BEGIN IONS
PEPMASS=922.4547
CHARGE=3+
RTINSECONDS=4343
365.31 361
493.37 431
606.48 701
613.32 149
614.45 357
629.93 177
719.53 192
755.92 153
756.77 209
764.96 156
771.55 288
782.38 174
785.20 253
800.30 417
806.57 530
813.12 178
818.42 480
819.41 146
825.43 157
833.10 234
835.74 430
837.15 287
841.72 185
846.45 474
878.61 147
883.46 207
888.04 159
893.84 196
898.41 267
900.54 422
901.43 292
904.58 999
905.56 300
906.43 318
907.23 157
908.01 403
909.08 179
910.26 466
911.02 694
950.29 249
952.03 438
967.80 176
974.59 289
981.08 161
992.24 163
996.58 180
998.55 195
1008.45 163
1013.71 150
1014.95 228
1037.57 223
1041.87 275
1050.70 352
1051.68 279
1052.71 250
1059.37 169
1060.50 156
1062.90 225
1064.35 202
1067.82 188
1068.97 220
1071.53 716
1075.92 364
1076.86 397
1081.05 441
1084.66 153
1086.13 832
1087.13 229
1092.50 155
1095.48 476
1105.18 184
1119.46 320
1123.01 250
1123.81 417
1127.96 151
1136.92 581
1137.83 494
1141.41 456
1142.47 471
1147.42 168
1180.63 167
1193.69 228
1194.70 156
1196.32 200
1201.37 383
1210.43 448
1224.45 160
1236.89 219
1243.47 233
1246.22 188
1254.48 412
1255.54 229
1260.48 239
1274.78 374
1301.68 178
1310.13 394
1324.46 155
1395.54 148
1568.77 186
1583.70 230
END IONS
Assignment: TGNDLESTPIIIADTSSDESLLQM(ox)AK
Confidence: 90%
Modified residues: oxidation on M24 | Elemental formula: C115H193N29O47S | Theoretical neutral mass: 2764.3324 Da | Matched intensity: 20% | Neutral mass: 2764.342 Da | Residues whose order the peaks leave open: T1-E6, S7-T8, P9-I11, A13-T15, D18-E19
Fragment matches: 365.31 = y3, 493.37 = y4, 606.48 = y5, 613.32 = b6-NH3, 719.53 = y6, 756.77 = y14^2, 771.55 = b15^2, 806.57 = y7, 813.12 = y15^2, 818.42 = b8, 819.41 = b8 13C, 974.59 = y18^2, 1050.70 = y9, 1051.68 = y9 13C, 1068.97 = y20^2, 1201.37 = b23^2, 1274.78 = b24^2, 1310.13 = b25^2

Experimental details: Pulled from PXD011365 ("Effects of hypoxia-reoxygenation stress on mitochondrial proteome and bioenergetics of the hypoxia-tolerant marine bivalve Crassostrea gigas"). Taxon: Magallana gigas. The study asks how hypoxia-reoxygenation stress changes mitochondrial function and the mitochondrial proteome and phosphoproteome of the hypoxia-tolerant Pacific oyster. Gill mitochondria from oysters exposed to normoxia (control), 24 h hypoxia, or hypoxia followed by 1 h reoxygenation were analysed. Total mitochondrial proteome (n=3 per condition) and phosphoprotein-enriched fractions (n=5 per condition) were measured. The sample: material: gill mitochondria. Protease: trypsin. Peptide fragmentation: CID. The fragment scans are low resolution (about ±0.5 m/z).